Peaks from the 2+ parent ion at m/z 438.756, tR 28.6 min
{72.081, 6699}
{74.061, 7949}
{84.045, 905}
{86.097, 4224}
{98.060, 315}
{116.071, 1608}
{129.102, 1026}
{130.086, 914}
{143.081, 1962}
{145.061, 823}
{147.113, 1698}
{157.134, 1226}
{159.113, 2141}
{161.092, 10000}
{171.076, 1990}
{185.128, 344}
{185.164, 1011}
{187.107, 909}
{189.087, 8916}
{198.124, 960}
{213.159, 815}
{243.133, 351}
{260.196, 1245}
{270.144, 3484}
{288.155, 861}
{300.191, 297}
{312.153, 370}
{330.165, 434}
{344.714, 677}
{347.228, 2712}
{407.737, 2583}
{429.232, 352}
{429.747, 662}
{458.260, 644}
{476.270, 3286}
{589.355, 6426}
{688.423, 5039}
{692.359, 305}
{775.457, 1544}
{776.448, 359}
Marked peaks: y1 +K 147.11, y2 +L 260.20, y3 +S 347.23, y4 +E 476.27, y5 +L 589.36, y6 +V 688.42, y6^2 344.71, y7 +S 775.46, b2 +TS 189.09, b3 +V 288.16, y1-H2O 129.10, y1-NH3 130.09, y4-H2O 458.26, b2-H2O 171.08, b3-H2O 270.14, a1 74.06, a2 161.09, p-H2O^2 429.75, int. SV-CO 159.11, int. VL-CO 185.16, int. SV 187.11, int. VL 213.16, int. LE 243.13, int. SVL 300.19, int. LES-H2O 312.15, int. LES 330.17, int. SVLE 429.23, Imm-V 72.08, Imm-E-H2O 84.05, Imm-L/I 86.10
Likeliest peptide: TSVLESLK
Confidence: 99%
Alternatives: -
Modified residues: none | Formula: C38H69N9O14 | Calculated mass: 875.4964 Da | Explained intensity: 88% | Backbone bonds with an ion: 7 of 7 | Neutral mass: 875.497 Da

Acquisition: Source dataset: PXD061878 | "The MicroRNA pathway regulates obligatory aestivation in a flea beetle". The origin of the sample is Psylliodes chrysocephalus. Whole bodies of four females pooled, urea/thiourea extraction, chloroform/methanol precipitation, trypsin digestion in RapiGest, C18 StageTip cleanup; nano-LC reversed phase on Q Exactive HF, data-dependent top-10 HCD, label-free quantification in MaxQuant. The protease here was trypsin. The technique used to fragment the peptides was HCD.